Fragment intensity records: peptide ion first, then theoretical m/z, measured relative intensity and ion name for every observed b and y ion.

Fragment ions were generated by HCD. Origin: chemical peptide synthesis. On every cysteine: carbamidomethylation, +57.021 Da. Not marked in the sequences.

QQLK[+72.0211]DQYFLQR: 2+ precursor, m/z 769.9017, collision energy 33
m/z: 1282.679 | I: 61 y9
m/z: 1169.595 | I: 58 y8
m/z: 976.473 | I: 2 b7
m/z: 969.479 | I: 100 y7
m/z: 854.452 | I: 61 y6
m/z: 726.393 | I: 31 y5
m/z: 685.352 | I: 2 b5
m/z: 641.843 | I: 2 y9++
m/z: 585.301 | I: 4 y8++
m/z: 570.325 | I: 2 b4
m/z: 563.330 | I: 34 y4
m/z: 416.262 | I: 27 y3
m/z: 370.208 | I: 17 b3
m/z: 303.178 | I: 25 y2
m/z: 257.124 | I: 22 b2
m/z: 175.119 | I: 37 y1

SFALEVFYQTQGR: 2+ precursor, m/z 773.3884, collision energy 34
m/z: 1311.669 | I: 13 y11
m/z: 1240.632 | I: 20 y10
m/z: 1127.548 | I: 45 y9
m/z: 998.505 | I: 38 y8
m/z: 899.437 | I: 52 y7
m/z: 752.369 | I: 43 y6
m/z: 589.305 | I: 18 y5
m/z: 461.247 | I: 11 y4
m/z: 306.145 | I: 39 b3
m/z: 235.108 | I: 51 b2
m/z: 232.140 | I: 16 y2
m/z: 175.119 | I: 100 y1

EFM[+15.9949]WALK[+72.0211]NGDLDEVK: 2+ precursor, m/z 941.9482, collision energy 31
m/z: 1637.715 | I: 5 b13
m/z: 1606.778 | I: 20 y13
m/z: 1459.743 | I: 11 y12
m/z: 1273.663 | I: 88 y11
m/z: 1202.626 | I: 93 y10
m/z: 1108.513 | I: 5 b8
m/z: 1089.542 | I: 69 y9
m/z: 889.426 | I: 100 y8
m/z: 819.361 | I: 2 b13++
m/z: 803.893 | I: 27 y13++
m/z: 794.354 | I: 28 b6
m/z: 775.383 | I: 48 y7
m/z: 718.362 | I: 30 y6
m/z: 697.326 | I: 21 b11++
m/z: 681.270 | I: 25 b5
m/z: 637.335 | I: 3 y11++
m/z: 610.233 | I: 14 b4
m/z: 603.335 | I: 35 y5
m/z: 601.817 | I: 18 y10++
m/z: 583.271 | I: 25 b9++
m/z: 545.275 | I: 31 y9++
m/z: 490.251 | I: 64 y4
m/z: 424.154 | I: 87 b3
m/z: 375.224 | I: 37 y3
m/z: 277.118 | I: 22 b2
m/z: 246.181 | I: 38 y2
m/z: 147.113 | I: 88 y1

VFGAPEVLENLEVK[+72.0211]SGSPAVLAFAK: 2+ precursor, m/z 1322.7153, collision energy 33
m/z: 1945.064 | I: 7 y18
m/z: 1831.980 | I: 5 y17
m/z: 1702.937 | I: 14 y16
m/z: 1588.895 | I: 10 y15
m/z: 1475.810 | I: 29 y14
m/z: 1397.731 | I: 6 b13
m/z: 1346.768 | I: 34 y13
m/z: 1247.699 | I: 62 y12
m/z: 1169.620 | I: 6 b11
m/z: 1056.536 | I: 8 b10
m/z: 1047.583 | I: 72 y11
m/z: 960.551 | I: 40 y10
m/z: 903.530 | I: 19 y9
m/z: 816.498 | I: 100 y8
m/z: 813.451 | I: 11 b8
m/z: 799.427 | I: 5 b14++
m/z: 700.366 | I: 26 b7
m/z: 648.408 | I: 27 y6
m/z: 601.298 | I: 38 b6
m/z: 549.340 | I: 86 y5
m/z: 436.255 | I: 73 y4
m/z: 375.203 | I: 26 b4
m/z: 365.218 | I: 55 y3
m/z: 304.166 | I: 94 b3
m/z: 247.144 | I: 29 b2
m/z: 218.150 | I: 33 y2
m/z: 147.113 | I: 22 y1

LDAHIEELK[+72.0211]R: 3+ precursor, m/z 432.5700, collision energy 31
m/z: 996.547 | I: 9 y7
m/z: 859.488 | I: 49 y6
m/z: 808.384 | I: 5 b7
m/z: 746.404 | I: 69 y5
m/z: 679.341 | I: 1 b6
m/z: 617.362 | I: 27 y4
m/z: 591.809 | I: 93 y9++
m/z: 561.295 | I: 4 b9++
m/z: 534.296 | I: 39 y8++
m/z: 498.777 | I: 60 y7++
m/z: 488.319 | I: 23 y3
m/z: 461.237 | I: 3 b8++
m/z: 437.214 | I: 24 b4
m/z: 404.695 | I: 2 b7++
m/z: 375.235 | I: 31 y2
m/z: 300.155 | I: 5 b3
m/z: 244.663 | I: 3 y3++
m/z: 229.118 | I: 12 b2
m/z: 175.119 | I: 100 y1

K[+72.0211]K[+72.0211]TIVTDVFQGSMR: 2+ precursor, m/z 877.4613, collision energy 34
m/z: 1553.799 | I: 9 y13
m/z: 1353.683 | I: 100 y12
m/z: 1252.635 | I: 43 y11
m/z: 1139.551 | I: 77 y10
m/z: 1040.483 | I: 73 y9
m/z: 939.435 | I: 25 y8
m/z: 824.408 | I: 34 y7
m/z: 777.403 | I: 7 y13++
m/z: 725.340 | I: 22 y6
m/z: 578.271 | I: 9 y5
m/z: 502.287 | I: 51 b3
m/z: 450.213 | I: 12 y4
m/z: 401.239 | I: 60 b2
m/z: 175.119 | I: 65 y1

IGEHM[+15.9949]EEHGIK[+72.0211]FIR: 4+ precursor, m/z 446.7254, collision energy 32
m/z: 1200.637 | I: 1 y9
m/z: 1149.499 | I: 1 b10
m/z: 805.493 | I: 23 y6
m/z: 748.472 | I: 3 y5
m/z: 742.869 | I: 12 y11++
m/z: 675.311 | I: 3 b11++
m/z: 674.340 | I: 11 y10++
m/z: 635.388 | I: 28 y4
m/z: 600.822 | I: 2 y9++
m/z: 584.250 | I: 2 b5
m/z: 575.253 | I: 3 b10++
m/z: 557.603 | I: 100 y13+++
m/z: 538.596 | I: 3 y12+++
m/z: 537.261 | I: 5 b13+++
m/z: 536.301 | I: 3 y8++
m/z: 518.711 | I: 8 b9++
m/z: 495.582 | I: 15 y11+++
m/z: 490.201 | I: 3 b8++
m/z: 471.780 | I: 8 y7++
m/z: 449.896 | I: 2 y10+++
m/z: 435.271 | I: 19 y3
m/z: 403.250 | I: 11 y6++
m/z: 374.739 | I: 2 y5++
m/z: 288.203 | I: 41 y2
m/z: 250.162 | I: 1 y5+++
m/z: 219.111 | I: 15 b4++
m/z: 175.119 | I: 32 y1
m/z: 171.113 | I: 9 b2

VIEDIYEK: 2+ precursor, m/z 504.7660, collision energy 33
m/z: 909.456 | I: 31 y7
m/z: 796.372 | I: 100 y6
m/z: 667.330 | I: 23 y5
m/z: 552.303 | I: 25 y4
m/z: 457.229 | I: 2 b4
m/z: 455.232 | I: 1 y7++
m/z: 439.219 | I: 46 y3
m/z: 342.202 | I: 1 b3
m/z: 276.155 | I: 23 y2
m/z: 213.160 | I: 24 b2
m/z: 147.113 | I: 23 y1

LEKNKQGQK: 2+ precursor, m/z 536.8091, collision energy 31
m/z: 959.527 | I: 75 y8
m/z: 926.505 | I: 8 b8
m/z: 830.484 | I: 3 y7
m/z: 798.447 | I: 10 b7
m/z: 741.425 | I: 2 b6
m/z: 613.367 | I: 15 b5
m/z: 485.272 | I: 8 b4
m/z: 480.267 | I: 88 y8++
m/z: 463.756 | I: 6 b8++
m/z: 460.251 | I: 100 y4
m/z: 399.727 | I: 2 b7++
m/z: 371.229 | I: 13 b3
m/z: 332.193 | I: 2 y3
m/z: 275.171 | I: 34 y2
m/z: 243.134 | I: 12 b2
m/z: 147.113 | I: 78 y1